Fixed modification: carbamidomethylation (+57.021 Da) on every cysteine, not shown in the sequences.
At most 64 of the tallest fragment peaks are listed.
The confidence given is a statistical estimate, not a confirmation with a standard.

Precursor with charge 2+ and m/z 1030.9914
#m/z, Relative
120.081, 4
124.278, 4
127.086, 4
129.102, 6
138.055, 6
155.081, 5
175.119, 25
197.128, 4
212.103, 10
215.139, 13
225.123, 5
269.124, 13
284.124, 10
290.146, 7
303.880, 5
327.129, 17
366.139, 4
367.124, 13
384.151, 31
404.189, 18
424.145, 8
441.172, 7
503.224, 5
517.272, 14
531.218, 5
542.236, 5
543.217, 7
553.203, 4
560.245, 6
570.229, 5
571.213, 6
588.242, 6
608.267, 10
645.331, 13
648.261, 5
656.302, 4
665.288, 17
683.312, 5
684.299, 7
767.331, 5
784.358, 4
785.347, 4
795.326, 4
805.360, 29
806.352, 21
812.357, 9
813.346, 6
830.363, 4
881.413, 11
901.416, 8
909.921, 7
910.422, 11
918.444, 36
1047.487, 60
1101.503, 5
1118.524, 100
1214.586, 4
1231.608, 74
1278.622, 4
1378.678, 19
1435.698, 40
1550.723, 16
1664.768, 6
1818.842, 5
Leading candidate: EIGPNDGFLAQ(deam)LCQLNDR
Estimated probability: 99%
Theoretical neutral mass: 2059.9633 Da; Mass error: +2.4 ppm; Matched intensity: 79%; Backbone bonds with an ion: 16 of 17; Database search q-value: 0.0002; Species: Homo sapiens; Residues whose order the peaks leave open: E1-I2
Peak annotations: 175.119 -> y_1, 290.146 -> y_2, 404.189 -> y_3, 517.272 -> y_4, 645.331 -> y_5, 805.360 -> y_6, 918.444 -> y_7, 1047.487 -> y_8, 1118.524 -> y_9, 1231.608 -> y_10, 1378.678 -> y_11, 1435.698 -> y_12, 1550.723 -> y_13, 1664.768 -> y_14, 881.413 -> y_15^2+, 1818.842 -> y_16, 909.921 -> y_16^2+, 830.363 -> b_8, 901.416 -> y_7-17, 1101.503 -> y_9-17, 1214.586 -> y_10-17, 225.123 -> b_2-18, 608.267 -> b_6-18, 665.288 -> b_7-18, 812.357 -> b_8-18, 813.346 -> b_8-17, 215.139 -> a_2, 127.086 -> int GP-28, 155.081 -> int GP, 212.103 -> int PN, 269.124 -> int GPN, 327.129 -> int PND, 384.151 -> int GPND, 531.218 -> int PNDGF, 120.081 -> F immonium, 910.422 -> y_16^2+ isotope

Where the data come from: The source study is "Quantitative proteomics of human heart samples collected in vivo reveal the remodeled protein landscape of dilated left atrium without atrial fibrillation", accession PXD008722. The sample was obtained from Homo sapiens. The sample: material: right atrium biopsy; clinical group: mitral valve regurgitation; fraction: 10. enzyme=trypsin. Which instrument and fragmentation? Q Exactive and HCD.